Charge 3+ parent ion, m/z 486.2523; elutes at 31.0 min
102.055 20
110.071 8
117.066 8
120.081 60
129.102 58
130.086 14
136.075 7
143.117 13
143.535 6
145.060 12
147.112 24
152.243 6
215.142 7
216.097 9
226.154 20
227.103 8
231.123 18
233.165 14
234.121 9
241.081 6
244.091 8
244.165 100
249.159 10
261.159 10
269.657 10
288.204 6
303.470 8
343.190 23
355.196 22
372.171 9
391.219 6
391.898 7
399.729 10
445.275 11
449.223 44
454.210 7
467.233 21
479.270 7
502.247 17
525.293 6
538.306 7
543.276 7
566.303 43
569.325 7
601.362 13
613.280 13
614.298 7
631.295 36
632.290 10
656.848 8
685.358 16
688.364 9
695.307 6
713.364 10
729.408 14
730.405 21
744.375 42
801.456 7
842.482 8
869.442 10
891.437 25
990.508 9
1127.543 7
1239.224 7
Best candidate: SGGKHVFLEEEPK, 99%
Molecular formula: C65H101N17O21
Intensity explained: 67%
Bond coverage: 9 of 12
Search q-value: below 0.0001
Taxon: Bacillus atrophaeus
Stretches of unproven order: G3-H5
Ion assignments: imm. E (102.055) | imm. H (110.071) | a2+ (117.066) | imm. F (120.081) | y1-H2O+ (129.102) | y1-NH3+ (130.086) | b2+ (145.060) | y1+ (147.112) | y2-H2O+ (226.154) | internal EP (227.103) | internal FL-CO (233.165) | b5++ (234.121) | y2+ (244.165) | internal FL (261.159) | y3-H2O+ (355.196) | b5-H2O+ (449.223) | b5+ (467.233) | y4+ (502.247) | a6+ (538.306) | b6+ (566.303) | y5-H2O+ (613.280) | y5+ (631.295) | y11++ (656.848) | y12++ (685.358) | b7+ (713.364) | y6+ (744.375) | y7+ (891.437) | y8+ (990.508)

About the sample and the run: Species sampled: Bacillus atrophaeus ATCC 9372. Shotgun proteomics was used to catalogue the proteome of Bacillus atrophaeus spores, a biological indicator used to test decontamination procedures. Four spore protein samples were analysed. Recorded for this sample: strain: ATCC 9372; material: spores; extract: SDS-PAGE single band, trypsin digest. The protease here was trypsin. Tandem mass spectra were obtained on Q Exactive HF.